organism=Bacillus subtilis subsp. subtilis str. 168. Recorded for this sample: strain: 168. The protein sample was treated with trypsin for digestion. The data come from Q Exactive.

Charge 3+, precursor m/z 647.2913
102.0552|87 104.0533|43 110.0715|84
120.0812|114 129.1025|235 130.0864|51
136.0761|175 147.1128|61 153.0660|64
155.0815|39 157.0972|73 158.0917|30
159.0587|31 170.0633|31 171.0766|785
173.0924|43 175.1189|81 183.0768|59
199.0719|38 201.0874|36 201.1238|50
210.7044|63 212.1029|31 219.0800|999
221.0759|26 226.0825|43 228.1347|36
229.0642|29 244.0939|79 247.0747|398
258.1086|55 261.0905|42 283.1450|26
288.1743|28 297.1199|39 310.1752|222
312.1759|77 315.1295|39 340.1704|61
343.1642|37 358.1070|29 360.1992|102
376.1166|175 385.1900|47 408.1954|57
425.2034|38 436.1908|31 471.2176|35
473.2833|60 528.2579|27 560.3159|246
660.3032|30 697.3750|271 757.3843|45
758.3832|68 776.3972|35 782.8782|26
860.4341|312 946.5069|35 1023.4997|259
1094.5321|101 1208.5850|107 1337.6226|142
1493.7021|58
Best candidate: DMEAGVENAYYHSIANR
P(correct): 99%
Modified residues: none | Elemental formula: C82H122N24O29S | Calculated mass: 1938.8530 Da | Backbone bonds with an ion: 13 of 16 | Source protein: UDP-N-acetylmuramoyl-L-alanyl-D-glutamate--2,6-diaminopimelate ligase (murE, Q03523) | Location: 421-437 | Residues the ladder does not order: D1-M2, G5-V6, A15-N16
Assigned peaks:
| m/z | ion |
|---|---|
| 175.12 | y1 |
| 360.20 | y3 |
| 473.28 | y4 |
| 560.32 | y5 |
| 697.38 | y6 |
| 860.43 | y7 |
| 1023.50 | y8 |
| 1094.53 | y9 |
| 1208.59 | y10 |
| 1337.62 | y11 |
| 1493.70 | y13 |
| 782.88 | y14++ |
| 247.07 | b2 |
| 376.12 | b3 |
| 158.09 | y1-NH3 |
| 660.30 | y11-H2O++ |
| 229.06 | b2-H2O |
| 358.11 | b3-H2O |
| 219.08 | a2 |
| 129.10 | internal GV-CO |
| 157.10 | internal GV |
| 173.09 | internal EA-CO |
| 183.08 | internal EA-H2O |
| 201.09 | internal EA |
| 201.12 | internal SI |
| 226.08 | internal EN-H2O |
| 228.13 | internal AGV |
| 244.09 | internal EN |
| 258.11 | internal EAG |
| 261.09 | internal ME |
| 297.12 | internal ENA-H2O |
| 315.13 | internal ENA |
| 102.06 | imm(E) |
| 104.05 | imm(M) |
| 110.07 | imm(H) |
| 136.08 | imm(Y) |